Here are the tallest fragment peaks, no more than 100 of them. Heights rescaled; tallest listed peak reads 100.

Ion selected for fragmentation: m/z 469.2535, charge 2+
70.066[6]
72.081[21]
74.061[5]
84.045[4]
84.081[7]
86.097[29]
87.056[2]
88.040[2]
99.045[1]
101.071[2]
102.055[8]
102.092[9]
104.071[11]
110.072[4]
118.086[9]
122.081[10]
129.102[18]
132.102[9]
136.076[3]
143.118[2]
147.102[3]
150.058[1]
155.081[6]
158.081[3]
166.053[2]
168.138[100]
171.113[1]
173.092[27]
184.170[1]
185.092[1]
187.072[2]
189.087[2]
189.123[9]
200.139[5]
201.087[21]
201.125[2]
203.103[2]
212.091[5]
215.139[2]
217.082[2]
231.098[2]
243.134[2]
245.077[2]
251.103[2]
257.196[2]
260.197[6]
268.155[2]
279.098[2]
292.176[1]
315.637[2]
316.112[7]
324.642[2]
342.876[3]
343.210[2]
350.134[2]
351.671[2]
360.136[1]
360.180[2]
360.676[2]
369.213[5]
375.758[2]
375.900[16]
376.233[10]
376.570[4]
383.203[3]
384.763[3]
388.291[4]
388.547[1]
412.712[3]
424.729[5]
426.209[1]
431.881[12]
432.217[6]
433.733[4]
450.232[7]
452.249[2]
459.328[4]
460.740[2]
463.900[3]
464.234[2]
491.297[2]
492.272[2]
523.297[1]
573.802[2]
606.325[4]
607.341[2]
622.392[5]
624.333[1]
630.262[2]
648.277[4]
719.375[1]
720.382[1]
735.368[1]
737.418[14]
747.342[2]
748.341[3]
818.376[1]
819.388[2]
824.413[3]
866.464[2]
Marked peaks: 84.045 imm E-H2O; 84.081 imm K-NH3; 86.097 imm L/I; 88.040 imm D; 102.055 imm E; 132.102 y1; 136.076 imm Y; 173.092 a2; 201.087 b2; 260.197 y2; 316.112 b3; 350.134 int DYA; 369.213 y6^2+; 388.291 y3; 424.729 y7-H2O^2+; 433.733 y7^2+; 459.328 y4; 460.740 prec-NH3^2+; 491.297 int YAKK; 622.392 y5; 737.418 y6; 866.464 y7
Match: AEDYAKKL (prob. 0.99)
Modifications: none
Chemical formula: C42H68N10O14
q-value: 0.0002
Source protein: 6-phosphogluconolactonase (PGLS, O95336)
Protein positions: 123-130
Taxon: Homo sapiens
Measured neutral mass: 936.492 Da
Stretches of unproven order: none

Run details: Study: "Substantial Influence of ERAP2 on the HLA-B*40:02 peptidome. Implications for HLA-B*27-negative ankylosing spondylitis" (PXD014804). The sample was obtained from Homo sapiens. The peptides were not produced by a protease digestion step. These are HCD spectra acquired on Q Exactive.